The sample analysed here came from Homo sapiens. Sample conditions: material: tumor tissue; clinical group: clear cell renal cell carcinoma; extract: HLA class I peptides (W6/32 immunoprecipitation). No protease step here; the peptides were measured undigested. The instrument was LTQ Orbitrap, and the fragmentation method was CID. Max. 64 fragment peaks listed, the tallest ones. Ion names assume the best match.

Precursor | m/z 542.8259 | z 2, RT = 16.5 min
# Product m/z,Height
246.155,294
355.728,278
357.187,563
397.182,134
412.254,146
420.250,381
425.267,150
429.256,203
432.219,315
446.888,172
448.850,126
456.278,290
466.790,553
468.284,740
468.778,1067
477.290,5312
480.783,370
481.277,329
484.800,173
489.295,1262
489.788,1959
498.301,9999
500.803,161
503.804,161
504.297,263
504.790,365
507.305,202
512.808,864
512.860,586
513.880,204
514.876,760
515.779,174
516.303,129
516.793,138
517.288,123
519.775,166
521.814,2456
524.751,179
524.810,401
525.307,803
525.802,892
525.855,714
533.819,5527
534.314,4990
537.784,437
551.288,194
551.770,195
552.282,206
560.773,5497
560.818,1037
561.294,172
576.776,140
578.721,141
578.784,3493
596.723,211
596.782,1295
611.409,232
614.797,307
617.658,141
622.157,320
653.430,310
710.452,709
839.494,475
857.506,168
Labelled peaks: [(246.155, "y(2)"), (432.219, "y(4)"), (857.506, "y(7)"), (429.256, "y(7) 2+"), (507.305, "y(8) 2+"), (653.430, "b(5)"), (710.452, "b(6)"), (355.728, "b(6) 2+"), (839.494, "b(7)"), (420.250, "b(7) 2+"), (498.301, "b(8) 2+"), (357.187, "y(3)-H2O"), (489.295, "b(8)-H2O 2+"), (489.788, "b(8)-NH3 2+"), (533.819, "p-H2O 2+"), (534.314, "p-NH3 2+")]
Possible sequences:
1. ARRIRGERA (99%)
Monoisotopic mass: 1083.6374 Da | Precursor error: -0.1 ppm | Bond coverage: 6 of 8 | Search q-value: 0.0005 | Observed mass: 1083.637 Da | Residues whose order the peaks leave open: R3-R5